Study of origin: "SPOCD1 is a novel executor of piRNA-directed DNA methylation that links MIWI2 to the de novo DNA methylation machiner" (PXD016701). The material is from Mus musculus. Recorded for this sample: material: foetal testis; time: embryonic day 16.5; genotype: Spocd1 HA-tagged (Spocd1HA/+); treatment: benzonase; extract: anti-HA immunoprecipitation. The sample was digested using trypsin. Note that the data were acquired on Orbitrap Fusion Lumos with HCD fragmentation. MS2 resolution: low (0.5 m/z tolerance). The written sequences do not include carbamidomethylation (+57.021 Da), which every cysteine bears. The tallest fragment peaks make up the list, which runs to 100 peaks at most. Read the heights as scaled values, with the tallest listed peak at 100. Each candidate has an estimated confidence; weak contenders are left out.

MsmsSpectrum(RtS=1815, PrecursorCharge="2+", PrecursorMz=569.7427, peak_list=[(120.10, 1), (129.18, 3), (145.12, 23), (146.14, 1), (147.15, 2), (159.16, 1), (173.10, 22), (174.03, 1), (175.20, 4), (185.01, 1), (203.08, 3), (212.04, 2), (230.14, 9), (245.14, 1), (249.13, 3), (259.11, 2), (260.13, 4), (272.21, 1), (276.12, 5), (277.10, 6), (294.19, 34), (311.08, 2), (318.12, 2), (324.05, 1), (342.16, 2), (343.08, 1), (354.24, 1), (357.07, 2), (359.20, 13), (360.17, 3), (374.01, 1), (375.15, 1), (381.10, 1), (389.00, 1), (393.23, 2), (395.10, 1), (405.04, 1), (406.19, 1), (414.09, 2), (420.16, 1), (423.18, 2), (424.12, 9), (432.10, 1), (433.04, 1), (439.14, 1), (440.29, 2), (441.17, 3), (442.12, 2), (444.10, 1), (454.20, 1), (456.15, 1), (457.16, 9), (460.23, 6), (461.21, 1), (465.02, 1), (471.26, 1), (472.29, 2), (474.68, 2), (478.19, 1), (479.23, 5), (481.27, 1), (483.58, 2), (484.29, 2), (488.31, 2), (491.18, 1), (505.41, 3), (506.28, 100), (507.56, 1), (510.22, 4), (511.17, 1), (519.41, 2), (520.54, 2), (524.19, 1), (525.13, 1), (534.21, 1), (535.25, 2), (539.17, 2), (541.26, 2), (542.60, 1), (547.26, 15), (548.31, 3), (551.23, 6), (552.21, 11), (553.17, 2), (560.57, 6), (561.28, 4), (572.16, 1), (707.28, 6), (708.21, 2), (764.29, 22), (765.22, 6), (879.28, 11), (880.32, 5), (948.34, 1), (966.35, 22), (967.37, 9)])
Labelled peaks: 175.20 y1 +R | 359.20 y3 +PS | 460.23 y4 +T | 547.26 y5 +S | 707.28 y6 +C | 764.29 y7 +G | 879.28 y8 +D | 440.29 y8++ | 966.35 y9 +S | 173.10 b2 +TA | 260.13 b3 +S | 357.07 b4-H2O | 145.12 a2 | 360.17 y3 iso1 | 461.21 y4 iso1 | 548.31 y5 iso1 | 708.21 y6 iso1 | 765.22 y7 iso1 | 880.32 y8 iso1 | 967.37 y9 iso1
ID: TASDGCSTPSR
Estimated confidence: 99%
Alternatives: nothing close
Calculated mass: 1137.4721 Da; Error: -1.1 ppm; Explained intensity: 37%; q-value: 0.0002; Residues the ladder does not order: T1-A2, P9-S10